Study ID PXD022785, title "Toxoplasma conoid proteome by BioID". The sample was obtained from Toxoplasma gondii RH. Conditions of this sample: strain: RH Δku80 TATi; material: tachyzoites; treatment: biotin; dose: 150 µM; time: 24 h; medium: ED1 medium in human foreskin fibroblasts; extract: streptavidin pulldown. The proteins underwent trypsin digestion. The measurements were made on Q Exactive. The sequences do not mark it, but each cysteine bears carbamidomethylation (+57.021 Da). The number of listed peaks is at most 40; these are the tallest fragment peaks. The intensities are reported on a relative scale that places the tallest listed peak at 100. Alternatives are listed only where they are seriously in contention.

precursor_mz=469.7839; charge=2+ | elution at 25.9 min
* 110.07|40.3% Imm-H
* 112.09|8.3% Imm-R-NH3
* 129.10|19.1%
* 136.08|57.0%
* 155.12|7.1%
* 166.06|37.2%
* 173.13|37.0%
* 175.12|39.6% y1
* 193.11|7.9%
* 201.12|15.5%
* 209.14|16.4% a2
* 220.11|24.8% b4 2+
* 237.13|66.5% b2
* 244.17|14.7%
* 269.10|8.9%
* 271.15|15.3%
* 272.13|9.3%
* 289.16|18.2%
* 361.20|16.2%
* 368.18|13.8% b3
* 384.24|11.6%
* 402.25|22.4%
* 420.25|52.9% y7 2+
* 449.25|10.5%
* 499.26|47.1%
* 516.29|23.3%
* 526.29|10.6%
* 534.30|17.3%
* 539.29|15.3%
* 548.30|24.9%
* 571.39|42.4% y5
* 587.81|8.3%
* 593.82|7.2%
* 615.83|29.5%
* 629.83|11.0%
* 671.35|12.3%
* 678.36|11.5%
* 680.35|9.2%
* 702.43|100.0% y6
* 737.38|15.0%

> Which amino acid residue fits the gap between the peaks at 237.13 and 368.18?
The step is 131.05; methionine (M) has residue mass 131.04 and matches it.

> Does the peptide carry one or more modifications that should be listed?
Negative.

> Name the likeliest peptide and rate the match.
VHMAIIVR (99%)
Apparently also in the isolation window: RNLDIERPTYTNLNR, 4+, precursor 469.50. Ions: 271.15 -> b2; 289.16 -> y2; 384.24 -> b3; 402.25 -> y3; 499.26 -> b4; 516.29 -> y4